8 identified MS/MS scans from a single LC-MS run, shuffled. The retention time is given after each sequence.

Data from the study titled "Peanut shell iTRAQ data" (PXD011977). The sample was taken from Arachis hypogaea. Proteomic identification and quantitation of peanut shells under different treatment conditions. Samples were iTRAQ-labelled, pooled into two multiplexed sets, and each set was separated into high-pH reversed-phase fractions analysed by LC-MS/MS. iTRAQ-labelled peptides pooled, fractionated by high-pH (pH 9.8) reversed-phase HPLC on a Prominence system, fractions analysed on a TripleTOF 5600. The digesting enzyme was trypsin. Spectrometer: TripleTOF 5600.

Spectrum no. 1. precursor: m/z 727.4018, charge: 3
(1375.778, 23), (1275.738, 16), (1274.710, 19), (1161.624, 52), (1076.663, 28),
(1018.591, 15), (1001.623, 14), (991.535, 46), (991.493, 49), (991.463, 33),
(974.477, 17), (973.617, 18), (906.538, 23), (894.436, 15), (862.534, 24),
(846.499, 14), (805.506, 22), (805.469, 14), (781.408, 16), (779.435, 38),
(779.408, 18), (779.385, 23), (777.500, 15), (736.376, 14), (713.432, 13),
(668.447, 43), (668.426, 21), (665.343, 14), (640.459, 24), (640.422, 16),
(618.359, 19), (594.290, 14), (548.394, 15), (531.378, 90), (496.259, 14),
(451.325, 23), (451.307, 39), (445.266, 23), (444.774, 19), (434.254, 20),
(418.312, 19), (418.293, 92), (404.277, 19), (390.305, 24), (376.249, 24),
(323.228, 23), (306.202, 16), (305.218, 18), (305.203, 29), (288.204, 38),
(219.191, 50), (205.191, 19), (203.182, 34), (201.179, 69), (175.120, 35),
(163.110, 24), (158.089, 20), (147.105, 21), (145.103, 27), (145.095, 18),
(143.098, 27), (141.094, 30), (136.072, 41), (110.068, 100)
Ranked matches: {"[+304.2054]-ILHHTIGLPDFSQELR": "99%"}
Ions assigned: {"imm H": 110.07, "b1": 418.29, "b2": 531.38, "y8": 991.49, "b3": 668.45, "y2": 288.20, "y1": 175.12, "b7": 1076.66, "a1": 390.31, "b5": 906.54, "b4": 805.51, "b5-H2O²⁺": 444.77, "y6": 779.41, "y8-NH3": 974.48, "y7": 894.44, "b6-H2O": 1001.62}
tR = 34.8 min

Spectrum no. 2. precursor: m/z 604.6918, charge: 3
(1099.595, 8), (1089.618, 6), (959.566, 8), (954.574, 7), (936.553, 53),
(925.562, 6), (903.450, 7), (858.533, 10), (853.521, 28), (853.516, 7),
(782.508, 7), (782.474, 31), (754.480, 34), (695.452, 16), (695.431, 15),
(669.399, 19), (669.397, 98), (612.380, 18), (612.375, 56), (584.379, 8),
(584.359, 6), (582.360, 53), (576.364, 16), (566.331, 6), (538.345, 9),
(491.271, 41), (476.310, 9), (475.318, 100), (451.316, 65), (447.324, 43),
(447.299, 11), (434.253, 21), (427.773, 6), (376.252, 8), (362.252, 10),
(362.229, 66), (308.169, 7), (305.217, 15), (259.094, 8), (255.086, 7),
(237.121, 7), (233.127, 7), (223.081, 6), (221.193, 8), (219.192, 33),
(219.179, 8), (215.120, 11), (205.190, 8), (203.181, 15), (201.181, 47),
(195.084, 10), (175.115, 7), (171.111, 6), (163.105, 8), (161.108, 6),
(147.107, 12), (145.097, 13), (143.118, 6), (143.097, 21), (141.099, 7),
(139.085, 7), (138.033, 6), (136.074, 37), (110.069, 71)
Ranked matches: {"[+304.2054]-GIHGLATYIMK[+304.2054]": "99%"}
Ions assigned: {"b2": 475.32, "imm H": 110.07, "b1": 362.23, "y1": 451.32, "b3": 612.38, "y2": 582.36, "b7-H2O": 936.55, "a2": 447.32, "imm Y": 136.07, "b5": 782.47, "b6": 853.52, "b4": 669.40, "y3": 695.45, "y5": 959.57, "a3": 584.38, "b7": 954.57, "internal-GL": 171.11, "internal-GL-CO": 143.12}
tR = 26.7 min

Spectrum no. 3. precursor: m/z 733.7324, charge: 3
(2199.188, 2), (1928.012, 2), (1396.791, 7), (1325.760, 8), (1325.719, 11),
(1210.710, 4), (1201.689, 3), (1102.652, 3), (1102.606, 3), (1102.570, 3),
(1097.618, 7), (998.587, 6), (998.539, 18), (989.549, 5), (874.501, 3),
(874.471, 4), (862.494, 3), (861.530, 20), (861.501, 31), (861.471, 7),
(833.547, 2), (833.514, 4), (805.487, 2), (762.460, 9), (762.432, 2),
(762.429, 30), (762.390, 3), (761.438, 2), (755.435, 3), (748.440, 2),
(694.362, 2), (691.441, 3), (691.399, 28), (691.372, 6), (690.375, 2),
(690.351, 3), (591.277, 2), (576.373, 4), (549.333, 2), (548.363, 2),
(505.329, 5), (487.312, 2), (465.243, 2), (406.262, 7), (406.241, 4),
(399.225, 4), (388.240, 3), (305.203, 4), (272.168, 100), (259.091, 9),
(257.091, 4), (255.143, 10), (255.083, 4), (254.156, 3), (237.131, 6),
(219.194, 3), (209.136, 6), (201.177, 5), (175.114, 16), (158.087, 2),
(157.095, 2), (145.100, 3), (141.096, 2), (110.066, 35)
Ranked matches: {"[+304.2054]-TVADAVHVLDAIVGFDPR": "99%"}
Ions assigned: {"y2": 272.17, "b6": 861.50, "b5": 762.43, "b4": 691.40, "b7": 998.54, "b10": 1325.72, "y2-NH3": 255.14, "b8": 1097.62, "b1": 406.26, "b11": 1396.79, "b2": 505.33, "b9": 1210.71, "y8": 874.47, "internal-VLDA": 399.23, "b3": 576.37, "y10": 1102.61, "b12²⁺": 755.44, "y6": 690.35, "internal-HVLD": 465.24, "a3": 548.36, "b16": 1928.01, "b2-H2O": 487.31, "y5": 591.28}
tR = 59.7 min

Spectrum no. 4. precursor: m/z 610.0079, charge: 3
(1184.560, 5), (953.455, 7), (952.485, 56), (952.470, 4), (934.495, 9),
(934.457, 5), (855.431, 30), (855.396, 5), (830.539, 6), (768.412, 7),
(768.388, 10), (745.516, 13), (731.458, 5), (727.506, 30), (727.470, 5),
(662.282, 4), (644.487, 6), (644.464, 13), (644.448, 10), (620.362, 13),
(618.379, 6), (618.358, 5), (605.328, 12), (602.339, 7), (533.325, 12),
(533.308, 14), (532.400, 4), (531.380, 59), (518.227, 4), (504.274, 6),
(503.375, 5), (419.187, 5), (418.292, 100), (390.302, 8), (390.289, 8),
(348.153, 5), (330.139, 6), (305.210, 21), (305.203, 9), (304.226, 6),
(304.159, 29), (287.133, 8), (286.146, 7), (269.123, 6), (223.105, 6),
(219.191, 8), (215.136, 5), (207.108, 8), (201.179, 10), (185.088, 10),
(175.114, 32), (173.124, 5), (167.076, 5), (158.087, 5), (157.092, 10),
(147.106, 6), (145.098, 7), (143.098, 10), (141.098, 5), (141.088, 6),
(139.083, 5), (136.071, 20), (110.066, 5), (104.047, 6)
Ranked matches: {"[+304.2054]-IILTMPSYTSLER": "99%"}
Ions assigned: {"b1": 418.29, "b2": 531.38, "b4-H2O": 727.51, "y7": 855.43, "y2": 304.16, "whole tag": 305.21, "b3": 644.46, "b4": 745.52, "y5": 605.33, "y6": 768.39, "a1": 390.30, "y2-NH3": 287.13, "y2-H2O": 286.15, "y4": 504.27, "y10": 1184.56, "internal-PSY": 348.15, "y8-H2O": 934.46, "y8": 952.47}
tR = 41.8 min

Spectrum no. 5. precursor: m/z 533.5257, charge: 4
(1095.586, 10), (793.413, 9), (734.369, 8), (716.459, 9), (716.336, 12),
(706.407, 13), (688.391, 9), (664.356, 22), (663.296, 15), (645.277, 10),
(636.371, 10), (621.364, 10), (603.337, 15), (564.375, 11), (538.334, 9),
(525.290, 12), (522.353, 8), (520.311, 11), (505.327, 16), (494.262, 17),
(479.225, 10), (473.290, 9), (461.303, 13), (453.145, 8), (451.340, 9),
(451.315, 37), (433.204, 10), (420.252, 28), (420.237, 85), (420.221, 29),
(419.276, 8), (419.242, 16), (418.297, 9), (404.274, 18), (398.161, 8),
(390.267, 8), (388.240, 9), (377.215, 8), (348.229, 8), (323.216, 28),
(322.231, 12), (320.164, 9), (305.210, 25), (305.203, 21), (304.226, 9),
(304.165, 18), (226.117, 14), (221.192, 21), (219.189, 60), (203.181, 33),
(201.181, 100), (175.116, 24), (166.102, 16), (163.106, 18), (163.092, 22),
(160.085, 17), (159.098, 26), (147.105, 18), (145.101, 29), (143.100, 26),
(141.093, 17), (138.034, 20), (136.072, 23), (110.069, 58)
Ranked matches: {"[+304.2054]-DLMEENK[+304.2054]ETEER": "99%"}
Ions assigned: {"b1": 420.24, "y1": 175.12, "b3": 664.36, "y2": 304.17, "a2": 505.33, "y5": 663.30, "y5-H2O": 645.28, "y3": 433.20, "y6": 1095.59, "a3": 636.37, "b4": 793.41, "y9²⁺": 734.37}
tR = 8.4 min

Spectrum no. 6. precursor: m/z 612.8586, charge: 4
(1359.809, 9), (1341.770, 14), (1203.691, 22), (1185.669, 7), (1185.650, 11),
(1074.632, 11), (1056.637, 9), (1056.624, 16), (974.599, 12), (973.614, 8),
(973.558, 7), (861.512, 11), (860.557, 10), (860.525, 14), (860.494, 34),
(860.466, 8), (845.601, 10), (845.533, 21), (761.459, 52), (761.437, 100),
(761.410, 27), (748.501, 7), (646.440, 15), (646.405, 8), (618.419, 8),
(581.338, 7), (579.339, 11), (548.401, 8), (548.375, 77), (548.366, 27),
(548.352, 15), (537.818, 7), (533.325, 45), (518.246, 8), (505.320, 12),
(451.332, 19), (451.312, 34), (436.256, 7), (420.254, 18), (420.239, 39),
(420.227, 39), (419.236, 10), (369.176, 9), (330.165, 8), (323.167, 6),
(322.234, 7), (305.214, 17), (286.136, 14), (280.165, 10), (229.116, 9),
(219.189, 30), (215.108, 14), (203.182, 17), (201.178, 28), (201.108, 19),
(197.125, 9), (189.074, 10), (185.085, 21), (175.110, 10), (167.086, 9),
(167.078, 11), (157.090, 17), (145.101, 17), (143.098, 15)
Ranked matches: {"[+304.2054]-DILDVLTEVGMIPSLPK[+304.2054]": "99%"}
Ions assigned: {"b4": 761.44, "y2": 548.38, "b2": 533.33, "b1": 420.24, "y1": 451.31, "b5": 860.49, "b8": 1203.69, "y5": 845.53, "whole tag": 305.21, "b7-H2O": 1056.62, "b10-H2O": 1341.77, "a2": 505.32, "b7": 1074.63, "b3": 646.41, "a3": 618.42, "internal-TEV": 330.17, "y4": 748.50, "b8-H2O": 1185.67}
tR = 60.5 min

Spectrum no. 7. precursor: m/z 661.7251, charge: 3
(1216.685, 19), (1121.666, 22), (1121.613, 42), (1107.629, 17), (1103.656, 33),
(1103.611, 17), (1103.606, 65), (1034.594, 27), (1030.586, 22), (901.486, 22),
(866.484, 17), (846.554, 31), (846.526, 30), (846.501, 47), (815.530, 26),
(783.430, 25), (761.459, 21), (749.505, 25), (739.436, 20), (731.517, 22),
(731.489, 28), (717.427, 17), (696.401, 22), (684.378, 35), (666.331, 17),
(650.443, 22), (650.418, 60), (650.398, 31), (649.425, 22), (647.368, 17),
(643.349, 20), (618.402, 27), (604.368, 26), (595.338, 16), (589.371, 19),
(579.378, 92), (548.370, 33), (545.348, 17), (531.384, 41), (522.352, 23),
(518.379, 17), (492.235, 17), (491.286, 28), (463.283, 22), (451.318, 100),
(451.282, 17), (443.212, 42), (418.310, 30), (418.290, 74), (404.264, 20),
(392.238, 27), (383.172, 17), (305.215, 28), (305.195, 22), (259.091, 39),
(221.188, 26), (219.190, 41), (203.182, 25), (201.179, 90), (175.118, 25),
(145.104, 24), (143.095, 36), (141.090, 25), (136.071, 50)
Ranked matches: {"[+304.2054]-LISLDMGSLVAGAK[+304.2054]": "99%"}
Ions assigned: {"y1": 451.32, "y3": 579.38, "b1": 418.29, "b8-H2O": 1103.61, "y4": 650.42, "b8": 1121.61, "b2": 531.38, "b5": 846.53, "whole tag": 305.22, "b4": 731.49, "b3": 618.40, "b7": 1034.59, "y2": 522.35, "b9-H2O": 1216.69}
tR = 47.0 min

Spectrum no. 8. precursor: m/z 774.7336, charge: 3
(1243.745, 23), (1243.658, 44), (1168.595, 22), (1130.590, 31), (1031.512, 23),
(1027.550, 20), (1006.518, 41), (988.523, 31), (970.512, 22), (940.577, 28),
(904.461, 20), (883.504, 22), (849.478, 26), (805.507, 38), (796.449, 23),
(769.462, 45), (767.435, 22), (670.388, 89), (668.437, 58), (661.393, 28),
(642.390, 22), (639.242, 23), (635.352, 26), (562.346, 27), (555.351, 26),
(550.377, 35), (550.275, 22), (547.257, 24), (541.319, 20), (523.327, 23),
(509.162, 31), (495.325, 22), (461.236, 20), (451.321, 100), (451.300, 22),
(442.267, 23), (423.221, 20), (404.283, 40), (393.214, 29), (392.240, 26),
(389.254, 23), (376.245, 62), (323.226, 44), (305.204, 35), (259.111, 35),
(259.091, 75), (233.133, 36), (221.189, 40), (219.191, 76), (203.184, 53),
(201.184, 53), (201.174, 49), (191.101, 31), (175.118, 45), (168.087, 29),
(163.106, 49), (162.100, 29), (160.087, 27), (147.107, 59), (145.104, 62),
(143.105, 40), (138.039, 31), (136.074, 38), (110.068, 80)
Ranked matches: {"[+304.2054]-AFFVNSGSEANDTQVK[+304.2054]": "99%"}
Ions assigned: {"y1": 451.32, "b3": 670.39, "b1": 376.25, "b4": 769.46, "y2": 550.38, "b2": 523.33, "a2": 495.33, "a3": 642.39, "b5": 883.50, "b6": 970.51, "b7": 1027.55}
tR = 20.8 min